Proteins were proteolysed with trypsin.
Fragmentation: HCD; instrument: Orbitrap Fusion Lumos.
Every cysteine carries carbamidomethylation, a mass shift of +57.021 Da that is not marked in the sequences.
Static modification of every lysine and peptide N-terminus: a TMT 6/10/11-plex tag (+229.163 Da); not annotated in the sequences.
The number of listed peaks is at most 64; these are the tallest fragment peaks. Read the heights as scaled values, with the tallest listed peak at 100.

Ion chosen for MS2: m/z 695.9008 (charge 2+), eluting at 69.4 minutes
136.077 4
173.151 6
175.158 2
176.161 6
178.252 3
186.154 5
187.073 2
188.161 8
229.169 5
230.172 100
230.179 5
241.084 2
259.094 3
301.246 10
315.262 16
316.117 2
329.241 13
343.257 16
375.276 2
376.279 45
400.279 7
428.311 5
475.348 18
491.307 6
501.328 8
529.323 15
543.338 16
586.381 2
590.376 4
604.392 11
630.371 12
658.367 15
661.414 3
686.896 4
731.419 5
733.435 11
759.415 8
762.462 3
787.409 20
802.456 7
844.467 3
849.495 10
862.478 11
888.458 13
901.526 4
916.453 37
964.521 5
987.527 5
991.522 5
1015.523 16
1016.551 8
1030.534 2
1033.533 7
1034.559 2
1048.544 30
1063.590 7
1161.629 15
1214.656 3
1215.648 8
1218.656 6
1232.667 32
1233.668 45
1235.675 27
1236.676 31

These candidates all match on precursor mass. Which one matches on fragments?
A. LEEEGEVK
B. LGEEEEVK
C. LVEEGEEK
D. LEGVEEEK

Option: B; peptide: LGEEEEVK. Matches among the b and y ions: 9 for A, 14 for B, 4 for C and 6 for D.

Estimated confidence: 0.99
Annotation:
whole tag	230.17
a1	315.26
internal GEE	316.12
b1	343.26
y1	376.28
b2	400.28
y2	475.35
a3	501.33
b3	529.32
y3-H2O	586.38
y3	604.39
a4	630.37
b4	658.37
prec-H2O 2+	686.90
y4	733.44
a5	759.42
b5	787.41
y5-H2O	844.47
y5	862.48
a6	888.46
b6	916.45
a7	987.53
y6	991.52
b7	1015.52
y7-H2O	1030.53
y7	1048.54